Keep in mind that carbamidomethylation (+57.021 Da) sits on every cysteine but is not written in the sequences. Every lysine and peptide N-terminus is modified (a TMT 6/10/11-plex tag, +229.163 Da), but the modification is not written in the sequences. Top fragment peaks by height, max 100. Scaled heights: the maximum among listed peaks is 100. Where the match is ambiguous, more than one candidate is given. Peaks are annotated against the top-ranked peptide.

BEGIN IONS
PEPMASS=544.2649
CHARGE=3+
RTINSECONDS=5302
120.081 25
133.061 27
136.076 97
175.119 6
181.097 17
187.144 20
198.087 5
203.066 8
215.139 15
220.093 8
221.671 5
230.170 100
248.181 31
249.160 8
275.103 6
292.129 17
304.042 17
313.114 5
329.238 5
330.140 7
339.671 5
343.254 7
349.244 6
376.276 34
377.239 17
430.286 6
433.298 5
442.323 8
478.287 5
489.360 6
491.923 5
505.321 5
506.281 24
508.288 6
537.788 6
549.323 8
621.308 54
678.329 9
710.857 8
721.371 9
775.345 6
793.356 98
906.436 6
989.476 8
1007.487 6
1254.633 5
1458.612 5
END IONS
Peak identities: 120.081 F immonium; 133.061 y1; 136.076 Y immonium; 187.144 internal LT-CO; 203.066 y2-NH3; 215.139 internal LT; 220.093 y2; 230.170 cleaved tag; 292.129 internal YQ; 330.140 y3-H2O; 349.244 a1; 377.239 b1; 478.287 a2; 506.281 b2; 621.308 b3; 678.329 b4; 775.345 b5-H2O; 793.356 b5; 906.436 b6; 989.476 b7-H2O; 1007.487 b7
Best candidate: FEDGDLTLYQSN
Posterior probability: 99%
PTMs: only the fixed ones
Formula: C69[13C]4H108N15[15N]O26
Precursor mass error: +0.2 ppm
Matched intensity: 70%
Bonds covered: 9 of 11
Precursor neutral mass: 1629.773 Da
Specificity: one end was not made by the enzyme
Order taken from the database: L8-Q10

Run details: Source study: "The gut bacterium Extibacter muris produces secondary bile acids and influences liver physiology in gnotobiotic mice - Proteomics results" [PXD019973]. Sample organism: Mus musculus. Conditions of this sample: material: liver. Protein cleavage by trypsin. MS used: Q Exactive HF.